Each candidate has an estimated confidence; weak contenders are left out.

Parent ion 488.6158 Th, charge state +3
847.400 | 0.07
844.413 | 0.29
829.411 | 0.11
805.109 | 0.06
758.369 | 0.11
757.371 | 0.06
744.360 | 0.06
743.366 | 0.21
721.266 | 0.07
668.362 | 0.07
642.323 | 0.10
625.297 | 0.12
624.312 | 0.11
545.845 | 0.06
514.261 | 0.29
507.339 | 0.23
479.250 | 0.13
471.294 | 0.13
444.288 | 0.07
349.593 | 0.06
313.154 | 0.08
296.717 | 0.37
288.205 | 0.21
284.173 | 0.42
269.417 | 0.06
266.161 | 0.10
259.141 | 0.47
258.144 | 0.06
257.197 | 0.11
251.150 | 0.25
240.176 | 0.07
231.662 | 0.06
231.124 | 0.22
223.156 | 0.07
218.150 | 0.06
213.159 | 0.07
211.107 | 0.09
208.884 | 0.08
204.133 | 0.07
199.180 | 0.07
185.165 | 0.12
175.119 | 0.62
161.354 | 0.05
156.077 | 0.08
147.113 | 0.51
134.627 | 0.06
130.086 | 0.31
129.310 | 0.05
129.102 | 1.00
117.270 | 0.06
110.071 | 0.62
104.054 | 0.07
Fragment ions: y1+ +K = 147.113, y2+ +H = 284.173, y4+ +TE = 514.261, y5+ +Q = 642.323, y6+ +T = 743.366, y7+ +T = 844.413, y8++ +I = 479.250, y11++ +KHL = 668.362, b2+ +KK = 257.197, b2++ = 129.102, b4+ +HL = 507.339, y1-NH3+ = 130.086, y2-H2O+ = 266.161, y5-H2O+ = 624.312, y5-NH3+ = 625.297, y5-NH3++ = 313.154, internal HL-CO = 223.156, internal HL = 251.150, imm. H = 110.071
Proposed peptides:
  KKHLITTQTEHK: near certain
Chemical formula: C64H110N20O19; Monoisotopic mass: 1462.8256 Da; Bond coverage: 9 of 11

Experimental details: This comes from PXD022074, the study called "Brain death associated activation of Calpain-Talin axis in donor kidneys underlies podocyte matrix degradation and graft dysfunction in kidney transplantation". This one is from Homo sapiens. Conditions of this sample: run type: fraction series; material: kidney cortex biopsy, pooled; fraction: gel slice 14. Proteolysis: trypsin. Note that the instrument was Q Exactive HF.